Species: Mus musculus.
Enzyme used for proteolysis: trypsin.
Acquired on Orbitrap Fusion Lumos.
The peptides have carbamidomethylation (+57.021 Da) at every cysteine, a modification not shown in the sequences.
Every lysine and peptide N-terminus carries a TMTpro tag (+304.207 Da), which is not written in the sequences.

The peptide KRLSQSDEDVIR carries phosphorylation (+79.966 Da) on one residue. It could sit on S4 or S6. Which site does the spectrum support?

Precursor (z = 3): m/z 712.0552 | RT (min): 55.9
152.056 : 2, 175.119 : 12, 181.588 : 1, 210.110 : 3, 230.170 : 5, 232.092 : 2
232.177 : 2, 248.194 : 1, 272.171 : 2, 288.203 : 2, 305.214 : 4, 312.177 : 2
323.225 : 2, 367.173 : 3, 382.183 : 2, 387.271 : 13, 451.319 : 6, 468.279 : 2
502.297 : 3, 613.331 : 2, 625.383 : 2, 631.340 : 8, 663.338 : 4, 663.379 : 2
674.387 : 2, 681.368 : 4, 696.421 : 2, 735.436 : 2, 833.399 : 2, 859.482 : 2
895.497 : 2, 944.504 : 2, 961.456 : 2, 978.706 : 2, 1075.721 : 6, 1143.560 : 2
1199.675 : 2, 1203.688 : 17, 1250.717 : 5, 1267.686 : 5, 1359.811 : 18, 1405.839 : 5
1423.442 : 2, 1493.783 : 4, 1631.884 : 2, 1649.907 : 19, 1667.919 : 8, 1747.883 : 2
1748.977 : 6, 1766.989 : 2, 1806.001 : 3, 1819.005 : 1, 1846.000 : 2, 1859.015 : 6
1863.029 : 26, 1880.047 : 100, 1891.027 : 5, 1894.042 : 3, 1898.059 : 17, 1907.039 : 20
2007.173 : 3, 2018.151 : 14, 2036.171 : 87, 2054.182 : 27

The site of modification is S4; the peptide is KRLS(ph)QSDEDVIR. Ion(s) y7 at 833.399 and y8 at 961.456: match for S4, no match for S6.

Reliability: 0.99
Peak labels:
| m/z | ion |
|---|---|
| 175.12 | y1 |
| 288.20 | y2 |
| 305.21 | whole tag |
| 387.27 | y3 |
| 502.30 | y4 |
| 613.33 | y5-H2O |
| 631.34 | y5 |
| 833.40 | y7 |
| 961.46 | y8 |
| 978.71 | a3 |
| 1075.72 | b4-H3PO4 |
| 1143.56 | y10-H3PO4 |
| 1405.84 | b7-H3PO4 |
| 1649.91 | b9-H3PO4 |
| 1747.88 | b9 |
| 1748.98 | b10-H3PO4 |